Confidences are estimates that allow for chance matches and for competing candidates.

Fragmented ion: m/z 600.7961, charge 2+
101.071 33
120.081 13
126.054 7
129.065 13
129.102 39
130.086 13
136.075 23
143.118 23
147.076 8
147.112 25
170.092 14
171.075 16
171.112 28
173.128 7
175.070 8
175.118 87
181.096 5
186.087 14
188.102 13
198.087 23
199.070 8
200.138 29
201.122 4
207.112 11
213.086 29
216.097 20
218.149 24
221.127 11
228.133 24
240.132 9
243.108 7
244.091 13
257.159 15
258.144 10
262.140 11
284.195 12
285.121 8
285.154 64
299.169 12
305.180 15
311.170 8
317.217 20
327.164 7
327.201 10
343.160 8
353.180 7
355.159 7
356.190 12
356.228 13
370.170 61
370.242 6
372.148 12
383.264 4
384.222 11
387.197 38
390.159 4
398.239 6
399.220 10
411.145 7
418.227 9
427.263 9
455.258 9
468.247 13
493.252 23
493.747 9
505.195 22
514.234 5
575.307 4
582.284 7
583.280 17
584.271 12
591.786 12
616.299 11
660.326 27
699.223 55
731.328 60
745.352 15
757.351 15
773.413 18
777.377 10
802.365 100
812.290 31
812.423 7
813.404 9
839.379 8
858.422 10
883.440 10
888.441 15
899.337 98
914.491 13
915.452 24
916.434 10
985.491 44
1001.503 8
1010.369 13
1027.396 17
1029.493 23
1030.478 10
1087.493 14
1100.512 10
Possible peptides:
#1 VANLAESQPDR as its M+1 isotope: 75%
#2 VAN(+0.98)LAESQPDR: 10%
#3 none of these: 15%
Deamidation and a 13C precursor both add about 1 Da.
Matched peaks for the first candidate: 101.07 is Imm-Q, 143.12 is a2, 171.11 is b2, 175.12 is y1, 257.16 is a3, 285.15 is b3, 299.17 is int. ANL, 370.17 is y3-NH3, 370.24 is a4, 387.20 is y3, 398.24 is b4, 584.27 is y5-H2O, 591.79 is parent-NH3++, 731.33 is y6, 802.37 is y7, 813.40 is b8, 915.45 is y8, 1029.49 is y9
Likely co-fragmented peptide: QSPDINQGVDK [z=2] - 147.11 is y1, 216.10 is b2, 262.14 is y2, 418.23 is y4, 660.33 is y6, 773.41 is y7, 888.44 is y8, 985.49 is y9

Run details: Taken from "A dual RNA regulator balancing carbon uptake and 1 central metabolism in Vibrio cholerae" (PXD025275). Species: Vibrio cholerae O1 biovar El Tor str. N16961. Experimental condition: material: cell lysate immunoprecipitate; genotype: wild type with empty vector control; treatment: anti-FLAG pull-down; medium: LB; time: mid-log phase. Digest: trypsin. Tandem mass spectra were obtained on Q Exactive Plus by means of HCD fragmentation.